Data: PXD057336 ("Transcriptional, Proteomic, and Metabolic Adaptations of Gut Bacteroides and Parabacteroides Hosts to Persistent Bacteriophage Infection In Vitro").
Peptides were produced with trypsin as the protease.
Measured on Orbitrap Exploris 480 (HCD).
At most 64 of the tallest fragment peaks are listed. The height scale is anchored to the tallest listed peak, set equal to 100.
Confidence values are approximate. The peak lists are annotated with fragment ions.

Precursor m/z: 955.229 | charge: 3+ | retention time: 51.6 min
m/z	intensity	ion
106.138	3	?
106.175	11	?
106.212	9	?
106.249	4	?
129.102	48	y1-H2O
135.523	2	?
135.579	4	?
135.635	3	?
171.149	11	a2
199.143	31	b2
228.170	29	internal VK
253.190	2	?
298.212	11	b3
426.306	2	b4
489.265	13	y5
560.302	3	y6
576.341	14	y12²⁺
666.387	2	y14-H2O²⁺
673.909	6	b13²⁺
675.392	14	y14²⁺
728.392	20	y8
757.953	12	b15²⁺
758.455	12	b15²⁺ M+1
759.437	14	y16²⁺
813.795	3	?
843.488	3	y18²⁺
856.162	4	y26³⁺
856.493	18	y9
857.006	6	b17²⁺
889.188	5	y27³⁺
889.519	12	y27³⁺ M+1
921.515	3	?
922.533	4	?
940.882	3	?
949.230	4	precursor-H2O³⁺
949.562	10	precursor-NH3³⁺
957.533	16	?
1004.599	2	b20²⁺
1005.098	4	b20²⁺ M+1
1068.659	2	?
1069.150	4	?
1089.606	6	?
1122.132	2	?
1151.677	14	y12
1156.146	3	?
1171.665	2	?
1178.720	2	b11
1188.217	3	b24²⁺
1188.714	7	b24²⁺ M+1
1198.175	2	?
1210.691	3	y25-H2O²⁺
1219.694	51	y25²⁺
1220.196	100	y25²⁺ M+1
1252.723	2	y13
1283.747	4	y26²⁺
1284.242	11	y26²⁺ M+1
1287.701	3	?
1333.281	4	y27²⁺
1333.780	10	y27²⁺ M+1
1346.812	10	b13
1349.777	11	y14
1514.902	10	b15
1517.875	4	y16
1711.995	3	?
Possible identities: {"VVVKPVTRPTTPAPAPTPVVKPAAPSTGK": "probable"}
Modified residues: none | Chemical formula: C131H223N35O36 | Explained intensity: 85% | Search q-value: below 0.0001 | Protein: Biotin carboxyl carrier protein of acetyl-CoA carboxylase (DWX27_04510, A0A412PGY8) | Residues: 44-72 | Organism: Bacteroides intestinalis | Observed mass: 2862.665 Da | Order not shown by the fragments: P5-T11, P12-A13, P14-A15, P18-V20, P22-A23, P25-K29